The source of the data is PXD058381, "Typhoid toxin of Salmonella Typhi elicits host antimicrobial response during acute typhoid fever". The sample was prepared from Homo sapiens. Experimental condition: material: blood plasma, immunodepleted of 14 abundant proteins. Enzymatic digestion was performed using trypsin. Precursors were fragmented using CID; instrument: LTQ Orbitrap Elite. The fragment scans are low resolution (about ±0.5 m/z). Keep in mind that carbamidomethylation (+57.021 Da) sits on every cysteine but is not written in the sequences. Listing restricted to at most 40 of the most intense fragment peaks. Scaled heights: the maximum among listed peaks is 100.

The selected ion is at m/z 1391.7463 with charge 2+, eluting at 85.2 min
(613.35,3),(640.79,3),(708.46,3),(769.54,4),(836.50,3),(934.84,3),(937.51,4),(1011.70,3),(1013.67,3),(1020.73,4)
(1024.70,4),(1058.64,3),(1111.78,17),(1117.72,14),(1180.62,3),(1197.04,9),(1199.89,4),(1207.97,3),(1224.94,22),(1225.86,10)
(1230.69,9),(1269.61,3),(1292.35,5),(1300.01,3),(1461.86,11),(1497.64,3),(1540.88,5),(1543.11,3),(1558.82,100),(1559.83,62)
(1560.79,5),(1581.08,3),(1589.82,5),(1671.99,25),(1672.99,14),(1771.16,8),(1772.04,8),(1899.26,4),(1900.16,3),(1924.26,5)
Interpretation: LSSPAVITDKVIPACLPSPNYVVADR [90%]
Chemical formula: C124H204N32O38S; Monoisotopic mass: 2781.4735 Da; Share of listed intensity explained: 83%; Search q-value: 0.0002; Protein match: Plasminogen (PLG, P00747); Neutral mass: 2781.478 Da
Annotated peaks: 769.54 = b8, 836.50 = y7, 1020.73 = y9, 1111.78 = b11, 1117.72 = y10, 1197.04 = a12, 1199.89 = y22++, 1207.97 = b12-NH3, 1224.94 = b12, 1225.86 = b12 13C, 1230.69 = y11, 1461.86 = y13, 1540.88 = y14-H2O, 1558.82 = y14, 1559.83 = y14 13C, 1671.99 = y15, 1672.99 = y15 13C, 1771.16 = y16, 1772.04 = y16 13C, 1899.26 = y17, 1900.16 = y17 13C